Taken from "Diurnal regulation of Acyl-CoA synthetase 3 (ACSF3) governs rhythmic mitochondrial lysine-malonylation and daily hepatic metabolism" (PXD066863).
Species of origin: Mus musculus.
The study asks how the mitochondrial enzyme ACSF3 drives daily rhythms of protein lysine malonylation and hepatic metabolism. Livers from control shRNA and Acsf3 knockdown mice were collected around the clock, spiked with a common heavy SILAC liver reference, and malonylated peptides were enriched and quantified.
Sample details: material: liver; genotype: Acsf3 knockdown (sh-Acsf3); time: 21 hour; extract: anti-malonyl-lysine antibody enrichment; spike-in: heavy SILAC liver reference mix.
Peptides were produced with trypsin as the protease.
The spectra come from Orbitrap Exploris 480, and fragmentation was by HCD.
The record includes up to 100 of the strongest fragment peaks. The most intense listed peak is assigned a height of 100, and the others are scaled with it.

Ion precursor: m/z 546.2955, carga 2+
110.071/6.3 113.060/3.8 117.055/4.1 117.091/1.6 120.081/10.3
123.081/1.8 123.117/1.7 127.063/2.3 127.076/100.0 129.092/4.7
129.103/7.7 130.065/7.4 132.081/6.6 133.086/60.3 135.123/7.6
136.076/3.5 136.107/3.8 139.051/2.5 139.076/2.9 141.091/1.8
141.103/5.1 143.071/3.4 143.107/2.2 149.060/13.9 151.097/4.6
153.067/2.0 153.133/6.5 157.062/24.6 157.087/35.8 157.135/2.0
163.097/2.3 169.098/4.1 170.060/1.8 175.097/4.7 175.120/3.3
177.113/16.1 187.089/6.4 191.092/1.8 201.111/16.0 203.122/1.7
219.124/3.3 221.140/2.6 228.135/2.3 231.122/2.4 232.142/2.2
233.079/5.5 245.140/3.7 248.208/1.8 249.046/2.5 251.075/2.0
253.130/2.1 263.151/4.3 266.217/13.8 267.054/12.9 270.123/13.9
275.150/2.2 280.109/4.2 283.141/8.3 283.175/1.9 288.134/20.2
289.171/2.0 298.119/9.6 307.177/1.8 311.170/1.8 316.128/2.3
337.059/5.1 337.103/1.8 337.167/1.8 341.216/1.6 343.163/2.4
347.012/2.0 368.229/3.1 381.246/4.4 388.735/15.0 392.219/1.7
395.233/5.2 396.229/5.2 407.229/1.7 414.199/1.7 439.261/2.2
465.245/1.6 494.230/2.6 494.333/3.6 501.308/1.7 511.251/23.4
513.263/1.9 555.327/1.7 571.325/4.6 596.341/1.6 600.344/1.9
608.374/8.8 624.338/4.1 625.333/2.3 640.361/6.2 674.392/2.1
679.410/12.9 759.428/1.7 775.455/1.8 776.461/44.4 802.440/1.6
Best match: EWPANLDLK[Label:13C(6)], very strong
Calculated monoisotopic mass: 1090.5754 Da
Bonds covered: 7 of 8
Protein match: Carbamoyl-phosphate synthase [ammonia], mitochondrial (Cps1, Q8C196)
Species: Mus musculus
Observed mass: 1090.576 Da
Order not shown by the fragments: E1-W2
Ion assignments: 776.461 -> y7, 511.251 -> internal PANLD, 288.134 -> a2, 388.735 -> y7(2+), 266.217 -> y2, 679.410 -> y6, 298.119 -> b2-H2O, 608.374 -> y5, 283.141 -> internal PAN, 135.123 -> y1-H2O, 153.133 -> y1, 381.246 -> y3, 624.338 -> internal PANLDL, 136.107 -> y1-NH3, 494.333 -> y4, 343.163 -> internal NLD, 316.128 -> b2, 248.208 -> y2-H2O, 414.199 -> internal ANLD, 759.428 -> y7-NH3